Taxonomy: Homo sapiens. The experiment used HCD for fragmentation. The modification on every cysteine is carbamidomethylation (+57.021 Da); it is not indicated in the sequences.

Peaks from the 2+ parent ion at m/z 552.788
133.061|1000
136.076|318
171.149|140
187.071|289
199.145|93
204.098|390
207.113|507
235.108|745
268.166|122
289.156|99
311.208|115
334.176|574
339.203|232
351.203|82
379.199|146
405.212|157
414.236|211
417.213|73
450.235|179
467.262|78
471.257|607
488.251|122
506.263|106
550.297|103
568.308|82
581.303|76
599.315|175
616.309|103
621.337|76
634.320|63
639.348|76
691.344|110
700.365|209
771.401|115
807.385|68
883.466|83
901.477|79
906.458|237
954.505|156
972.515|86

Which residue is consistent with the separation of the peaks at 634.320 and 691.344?
The distance between the peaks is 57.024, which fits the residue mass of glycine (G), 57.021.

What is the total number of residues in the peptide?
Residues: 11.

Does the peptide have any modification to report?
No.

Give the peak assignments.
133.061 y1+, 204.098 y2+, 414.236 y4+, 471.257 y5+, 599.315 y6+, 700.365 y7+, 771.401 y8+, 235.108 b2+, 334.176 b3+, 405.212 b4+, 506.263 b5+, 634.320 b6+, 691.344 b7+, 901.477 b9+, 972.515 b10+, 187.071 y2-NH3+, 488.251 b5-H2O+, 616.309 b6-H2O+, 883.466 b9-H2O+, 954.505 b10-H2O+, 207.113 a2+, 268.166 int. GPL, 339.203 int. GPLA, 136.076 immonium Y

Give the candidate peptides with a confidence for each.
AYVATQGPLAN
Match confidence: 0.99

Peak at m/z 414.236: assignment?
The peak at m/z 414.236 is y4+: the last 4 residues (PLAN), charge 1+.

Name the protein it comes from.
Tyrosine-protein phosphatase non-receptor type 12 (PTPN12, Q05209), residues 102 to 112.